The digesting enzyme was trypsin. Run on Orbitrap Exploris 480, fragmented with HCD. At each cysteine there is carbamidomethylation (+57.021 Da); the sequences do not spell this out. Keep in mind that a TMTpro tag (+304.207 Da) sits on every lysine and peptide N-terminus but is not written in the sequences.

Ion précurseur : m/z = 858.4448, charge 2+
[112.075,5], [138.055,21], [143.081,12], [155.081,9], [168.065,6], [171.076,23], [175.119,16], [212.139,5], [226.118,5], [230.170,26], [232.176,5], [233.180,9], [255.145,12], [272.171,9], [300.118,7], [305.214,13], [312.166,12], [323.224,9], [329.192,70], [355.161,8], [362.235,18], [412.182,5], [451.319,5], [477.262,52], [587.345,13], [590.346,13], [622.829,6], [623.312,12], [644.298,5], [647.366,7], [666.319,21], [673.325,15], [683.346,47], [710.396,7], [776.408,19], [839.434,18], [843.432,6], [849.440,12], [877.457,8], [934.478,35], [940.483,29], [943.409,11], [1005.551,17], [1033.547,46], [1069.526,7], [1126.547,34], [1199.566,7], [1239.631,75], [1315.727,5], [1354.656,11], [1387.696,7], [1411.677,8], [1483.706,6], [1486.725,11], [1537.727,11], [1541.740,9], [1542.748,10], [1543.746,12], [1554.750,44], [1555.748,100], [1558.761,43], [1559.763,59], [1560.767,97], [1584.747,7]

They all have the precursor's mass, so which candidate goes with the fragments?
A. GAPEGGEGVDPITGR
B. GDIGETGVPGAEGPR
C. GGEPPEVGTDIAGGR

Selected: B, GDIGETGVPGAEGPR. A count of matched b and y ions gives 3 for A, 19 for B and 3 for C.

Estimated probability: 0.99
Fragment annotation:
ion	m/z
y13+	1239.631
y3+	329.192
b2+	477.262
y7+	683.346
b8+	1033.547
b7+	934.478
y12+	1126.547
y10+	940.483
y7-NH3+	666.319
b5+	776.408
y9+	839.434
b1+	362.235
a8+	1005.551
y1+	175.119
b3+	590.346
tag ion	305.214
y2-NH3+	255.145
y3-NH3+	312.166
p-H2O++	849.440
y14+	1354.656
PG internal	155.081
y2+	272.171
PGAE internal	355.161
b6+	877.457
b12+	1387.696
y11+	1069.526
b4+	647.366
PGA internal	226.118
PGAEG internal	412.182